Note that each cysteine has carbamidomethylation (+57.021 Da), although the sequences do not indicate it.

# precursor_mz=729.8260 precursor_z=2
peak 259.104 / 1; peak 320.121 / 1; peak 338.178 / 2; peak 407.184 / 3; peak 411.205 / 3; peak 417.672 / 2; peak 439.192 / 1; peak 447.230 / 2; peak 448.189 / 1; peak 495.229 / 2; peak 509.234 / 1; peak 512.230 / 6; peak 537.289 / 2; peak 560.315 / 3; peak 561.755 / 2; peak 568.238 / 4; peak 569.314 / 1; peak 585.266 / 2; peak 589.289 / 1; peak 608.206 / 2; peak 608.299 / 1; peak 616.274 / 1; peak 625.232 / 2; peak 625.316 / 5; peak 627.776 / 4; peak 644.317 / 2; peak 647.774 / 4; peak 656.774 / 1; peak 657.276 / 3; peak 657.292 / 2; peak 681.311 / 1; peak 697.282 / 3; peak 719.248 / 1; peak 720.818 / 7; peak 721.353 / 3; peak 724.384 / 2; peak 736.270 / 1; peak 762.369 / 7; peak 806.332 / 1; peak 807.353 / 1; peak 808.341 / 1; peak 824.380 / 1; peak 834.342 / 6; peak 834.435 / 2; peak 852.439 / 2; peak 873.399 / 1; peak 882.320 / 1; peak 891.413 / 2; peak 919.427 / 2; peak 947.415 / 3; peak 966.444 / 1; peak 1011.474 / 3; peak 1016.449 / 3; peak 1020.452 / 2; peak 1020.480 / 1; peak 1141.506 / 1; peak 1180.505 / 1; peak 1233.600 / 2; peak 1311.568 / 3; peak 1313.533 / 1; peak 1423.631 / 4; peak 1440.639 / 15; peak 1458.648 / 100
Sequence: FGDQCQYLHYK - 0.99
Chemical formula: C66H91N17O19S
Calculated mass: 1457.6398 Da
Precursor error: -1.6 ppm
Protein: Apolipoprotein M (A0A8D0AUR3)
Peak annotations: 320.121 = b(3); 447.230 = y(3); 448.189 = b(4); 560.315 = y(4); 561.755 = y(8)-17(2+); 608.206 = b(5); 627.776 = y(9)(2+); 647.774 = b(10)-18(2+); 656.774 = b(10)(2+); 719.248 = b(6)-17; 720.818 = precursor-18(2+); 736.270 = b(6); 882.320 = b(7)-17; 1011.474 = y(7); 1311.568 = y(10)

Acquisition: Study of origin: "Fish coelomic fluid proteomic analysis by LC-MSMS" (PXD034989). Digestion: trypsin. MS instrument: timsTOF Pro.